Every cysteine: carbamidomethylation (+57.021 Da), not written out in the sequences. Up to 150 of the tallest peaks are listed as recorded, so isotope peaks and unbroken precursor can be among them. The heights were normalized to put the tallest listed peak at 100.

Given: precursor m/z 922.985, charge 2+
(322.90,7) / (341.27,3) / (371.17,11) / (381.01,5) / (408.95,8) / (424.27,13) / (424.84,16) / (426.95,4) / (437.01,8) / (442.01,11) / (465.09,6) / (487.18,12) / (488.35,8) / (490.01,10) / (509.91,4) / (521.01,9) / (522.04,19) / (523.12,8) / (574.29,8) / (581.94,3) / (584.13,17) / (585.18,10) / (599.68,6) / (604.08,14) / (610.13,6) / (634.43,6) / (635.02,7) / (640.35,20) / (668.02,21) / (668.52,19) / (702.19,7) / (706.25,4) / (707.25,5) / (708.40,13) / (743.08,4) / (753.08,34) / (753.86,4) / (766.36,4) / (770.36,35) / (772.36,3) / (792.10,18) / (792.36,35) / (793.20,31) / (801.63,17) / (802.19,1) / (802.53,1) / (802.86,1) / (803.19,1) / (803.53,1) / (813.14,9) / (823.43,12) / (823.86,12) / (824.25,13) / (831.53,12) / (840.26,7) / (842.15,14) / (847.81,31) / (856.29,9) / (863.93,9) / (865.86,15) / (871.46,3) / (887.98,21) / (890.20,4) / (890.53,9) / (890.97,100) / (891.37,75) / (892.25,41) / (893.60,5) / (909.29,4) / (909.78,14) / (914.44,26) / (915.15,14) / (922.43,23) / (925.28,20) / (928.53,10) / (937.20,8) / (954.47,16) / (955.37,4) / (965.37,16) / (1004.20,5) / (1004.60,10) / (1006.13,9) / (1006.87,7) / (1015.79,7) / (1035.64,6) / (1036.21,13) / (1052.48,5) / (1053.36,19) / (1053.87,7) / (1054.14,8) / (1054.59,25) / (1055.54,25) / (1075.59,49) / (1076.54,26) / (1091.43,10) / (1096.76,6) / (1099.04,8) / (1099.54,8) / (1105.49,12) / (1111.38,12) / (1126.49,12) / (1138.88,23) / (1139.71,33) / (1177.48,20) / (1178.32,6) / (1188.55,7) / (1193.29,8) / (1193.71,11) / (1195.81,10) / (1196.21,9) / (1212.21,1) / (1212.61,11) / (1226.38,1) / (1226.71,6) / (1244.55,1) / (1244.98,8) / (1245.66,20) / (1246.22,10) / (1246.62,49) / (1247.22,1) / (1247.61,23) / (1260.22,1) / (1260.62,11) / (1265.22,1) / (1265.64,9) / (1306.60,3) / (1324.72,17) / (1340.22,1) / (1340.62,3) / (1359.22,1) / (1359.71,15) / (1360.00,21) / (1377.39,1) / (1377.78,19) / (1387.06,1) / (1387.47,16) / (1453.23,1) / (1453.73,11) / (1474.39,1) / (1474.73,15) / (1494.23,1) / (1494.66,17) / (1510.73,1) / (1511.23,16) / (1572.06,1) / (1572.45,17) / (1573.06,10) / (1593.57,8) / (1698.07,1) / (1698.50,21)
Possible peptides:
  QGSDVIGLALVSALWCR (almost certain, 99%)
PTMs: only the fixed ones | Calculated monoisotopic mass: 1843.9615 Da | Explained intensity: 22% | Observed mass: 1843.955 Da
Assignments:
mz,ion
371.17,b4-NH3
487.18,b5
634.43,y4
640.35,b7-NH3
770.36,b8
792.36,y6
823.43,b9-H2O
891.37,y7
892.25,y7 13C
954.47,b10
955.37,b10 13C
1004.60,y8
1035.64,b11-H2O
1075.59,y9
1076.54,y9 13C
1188.55,y10
1193.71,b13-H2O
1245.66,y11
1324.72,b14

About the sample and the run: The sample under study is from Rhizobium cf. leguminosarum. Sample details: material: whole cell lysate; treatment: sulfoquinovose. Proteolysis was carried out with trypsin. Instrument and fragmentation method: LTQ Orbitrap Elite, CID. The fragment scans are low resolution (about ±0.5 m/z).